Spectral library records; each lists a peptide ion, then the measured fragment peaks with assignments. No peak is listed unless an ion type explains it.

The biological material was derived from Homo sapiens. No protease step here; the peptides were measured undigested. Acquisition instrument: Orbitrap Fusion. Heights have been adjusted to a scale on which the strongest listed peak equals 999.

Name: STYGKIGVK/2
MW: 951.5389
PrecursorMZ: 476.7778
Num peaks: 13
129.102 999 y(1)-H2O
130.086 236 y(1)-NH3
136.076 986 imm(Y)
147.113 263 y(1)
161.092 250 a(2)
189.087 140 b(2)
246.181 50 y(2)
303.202 177 y(3)
382.739 89 y(7)^2+
416.287 256 y(4)
462.274 86 internal YGKI
601.406 684 y(6)
764.468 761 y(7)
Match confidence: confident, 99%

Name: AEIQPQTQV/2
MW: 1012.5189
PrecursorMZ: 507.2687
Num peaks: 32
102.055 90 imm(E)
173.093 495 a(2)
201.087 999 b(2)
228.135 212 y(2)-H2O
229.119 221 y(2)-NH3
246.146 71 y(2)
286.177 43 a(3)
296.160 28 b(3)-H2O
309.156 395 internal PQT-H2O
314.172 299 b(3)
327.167 397 internal PQT
329.182 26 y(3)-H2O
330.166 80 y(3)-NH3
340.162 35 internal QTQ-H2O
347.193 141 y(3)
353.182 94 internal EIQ-H2O
358.171 20 internal QTQ
371.193 28 internal EIQ
414.235 36 a(4)
424.220 36 b(4)-H2O
442.231 200 b(4)
455.226 222 internal QPQT
457.241 54 y(4)-H2O
475.250 25 y(4)
539.284 58 b(5)
554.295 198 y(5)-H2O
555.278 111 y(5)-NH3
572.305 471 y(5)
667.342 56 b(6)
682.353 97 y(6)-H2O
750.384 19 b(7)-H2O
768.391 20 b(7)
Match confidence: confident, 99%

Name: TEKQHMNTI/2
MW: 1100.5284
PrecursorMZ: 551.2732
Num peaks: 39
101.071 38 imm(Q)
102.055 58 imm(E)
104.053 224 imm(M)
110.071 142 imm(H)
132.102 194 y(1)
188.103 119 internal NT-CO
203.103 999 a(2)
215.139 86 y(2)-H2O
216.098 141 internal NT
231.098 369 b(2)
233.150 331 y(2)
246.091 89 internal MN
266.125 97 internal QH
269.107 212 internal HM
303.655 73 b(5)-H2O^2+
329.183 190 y(3)-H2O
330.167 62 y(3)-NH3
347.138 61 internal MNT
378.178 57 b(6)^2+
383.150 93 internal HMN
394.220 88 internal KQH
397.165 85 internal QHM
426.197 98 b(7)-H2O^2+
469.239 67 b(4)-H2O
485.728 106 b(8)^2+
487.252 190 b(4)
525.263 134 internal KQHM
542.764 86 parent-NH3^2+
596.317 269 a(5)
607.281 78 b(5)-NH3
615.294 224 y(5)
624.308 438 b(5)
755.351 283 b(6)
852.369 142 b(7)-NH3
854.424 185 y(7)-NH3
869.396 988 b(7)
871.447 557 y(7)
952.436 108 b(8)-H2O
970.438 95 b(8)
Match confidence: confident, 99%

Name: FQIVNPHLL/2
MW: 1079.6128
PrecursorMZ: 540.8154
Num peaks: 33
101.071 15 imm(Q)
110.071 74 imm(H)
120.081 999 imm(F)
132.102 86 y(1)
185.165 26 internal IV-CO
207.124 112 internal PH-CO
213.160 29 internal IV
214.119 50 internal VN
223.156 41 internal HL-CO
235.119 446 internal PH
242.150 21 internal QI
245.187 24 y(2)
248.140 36 a(2)
251.151 145 internal HL
259.108 206 b(2)-NH3
276.135 612 b(2)
327.203 42 internal IVN
348.203 117 internal PHL
349.162 67 internal NPH
364.235 15 y(3)-H2O
382.245 277 y(3)
389.219 75 b(3)
424.256 15 internal IVNP
448.231 91 internal VNPH
461.288 50 y(4)-H2O
462.247 46 internal NPHL
479.298 509 y(4)
576.316 24 y(5)-NH3
593.342 85 y(5)
692.410 166 y(6)
805.494 264 y(7)
819.409 49 b(7)-NH3
916.526 106 y(8)-NH3
Match confidence: confident, 99%

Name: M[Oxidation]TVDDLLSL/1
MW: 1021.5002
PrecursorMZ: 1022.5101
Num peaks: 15
201.123 208 y(2)-H2O
249.091 999 b(2)
330.129 237 internal VDD
344.145 236 internal DDL
348.159 704 b(3)
431.179 232 internal TVDD
443.213 262 internal VDDL
445.175 179 b(4)-H2O
457.230 188 internal DDLL
463.186 173 b(4)
560.205 468 b(5)-H2O
578.214 819 b(5)
627.297 326 b(6)-CH4SO
673.288 373 b(6)-H2O
691.300 277 b(6)
Match confidence: confident, 99%

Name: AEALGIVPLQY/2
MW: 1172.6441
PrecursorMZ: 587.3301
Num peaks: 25
101.070 281 imm(Q)
102.055 49 imm(E)
136.076 318 imm(Y)
173.092 268 a(2)
182.081 351 y(1)
201.087 848 b(2)
242.150 450 internal ALG
272.124 610 b(3)
284.197 92 internal LGI
292.130 747 y(2)-H2O
293.113 639 y(2)-NH3
310.141 430 y(2)
310.214 150 internal IVP
339.202 999 internal PLQ
355.233 100 internal ALGI
371.192 186 internal EALG
414.238 104 a(5)
438.272 279 internal VPLQ
442.231 403 b(5)
503.250 195 y(4)-NH3
520.277 744 y(4)
527.318 151 a(6)
555.314 241 b(6)
619.347 456 y(5)
654.383 130 b(7)
Match confidence: confident, 98%